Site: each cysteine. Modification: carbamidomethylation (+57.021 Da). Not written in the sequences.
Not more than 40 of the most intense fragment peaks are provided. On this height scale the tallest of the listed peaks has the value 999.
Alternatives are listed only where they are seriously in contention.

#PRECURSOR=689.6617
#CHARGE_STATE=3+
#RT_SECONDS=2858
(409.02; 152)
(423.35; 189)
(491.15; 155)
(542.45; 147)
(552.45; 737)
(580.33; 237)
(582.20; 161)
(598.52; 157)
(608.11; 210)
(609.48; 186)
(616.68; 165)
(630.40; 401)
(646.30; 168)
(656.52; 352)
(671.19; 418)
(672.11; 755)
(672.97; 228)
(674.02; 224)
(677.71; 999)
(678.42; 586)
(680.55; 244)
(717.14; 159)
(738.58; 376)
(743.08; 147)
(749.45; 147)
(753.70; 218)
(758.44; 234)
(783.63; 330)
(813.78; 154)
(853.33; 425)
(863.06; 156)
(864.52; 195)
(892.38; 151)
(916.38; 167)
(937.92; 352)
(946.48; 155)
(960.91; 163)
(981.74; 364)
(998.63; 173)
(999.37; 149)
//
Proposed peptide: QIVIEEASESQDWETFR
Match probability: 99%
Next best: none
Modified residues: none
Chemical formula: C90H135N23O33
Theoretical neutral mass: 2065.9593 Da
Precursor mass error: +1.9 ppm
Share of listed intensity explained: 36%
Bonds covered: 8 of 16
Neutral mass: 2065.963 Da
Peak annotations: 423.35 [y3], 552.45 [y4], 608.11 [b11^2+], 656.52 [b12-18^2+], 678.42 [y11^2+], 738.58 [y5], 743.08 [y12^2+], 758.44 [b13^2+], 783.63 [b7], 853.33 [y6], 981.74 [y7]

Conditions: Sample origin: Verticillium longisporum. Sample details: strain: Vl43; material: culture supernatant (exoproteome); medium: simulated xylem medium; time: 4 days in test medium after 4 days pre-culture. Digestion: trypsin. Instrument: LTQ Orbitrap Velos (fragmentation by CID). Fragment masses are of low resolution, good to about 0.5 m/z.